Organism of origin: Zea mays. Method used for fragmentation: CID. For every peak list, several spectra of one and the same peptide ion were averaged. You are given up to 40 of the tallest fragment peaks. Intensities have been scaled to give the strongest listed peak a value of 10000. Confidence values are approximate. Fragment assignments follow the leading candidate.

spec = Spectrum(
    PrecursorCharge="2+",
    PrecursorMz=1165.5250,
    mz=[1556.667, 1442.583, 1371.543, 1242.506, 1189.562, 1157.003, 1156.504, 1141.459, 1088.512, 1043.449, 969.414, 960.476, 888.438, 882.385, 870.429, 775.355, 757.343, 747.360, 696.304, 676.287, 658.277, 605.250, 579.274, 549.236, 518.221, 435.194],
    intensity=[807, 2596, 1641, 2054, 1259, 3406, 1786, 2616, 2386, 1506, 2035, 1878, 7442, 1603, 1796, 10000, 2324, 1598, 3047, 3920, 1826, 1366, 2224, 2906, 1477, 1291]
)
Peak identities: y3 435.19, y4 549.24, y5 696.30, y6 882.39, y7 969.41, y9 1141.46, y10 1242.51, y11 1371.54, y12 1442.58, y19^2+ 1043.45, b5 518.22, b6 605.25, b7 676.29, b8 775.36, b9 888.44, b11 1088.51, b12 1189.56, b7-H2O 658.28, b8-H2O 757.34, b9-H2O 870.43, a8 747.36, precursor-H2O^2+ 1156.50, precursor-NH3^2+ 1157.00
Interpretation: MLTGDSAVIAETGDSWFNC[Carbamidomethyl]QK [near certain]
PTMs: carbamidomethylation on C19
Chemical formula: C99H152N26O35S2
Theoretical neutral mass: 2329.0355 Da
Intensity explained: 93%
Backbone bonds with an ion: 14 of 20
Source protein: Pyruvate decarboxylase 3 (PDC3, Q05327)
Residues: 17-37
Species: Zea mays
Order taken from the database: M1-L2, T3-D5, G13-D14, C19-K21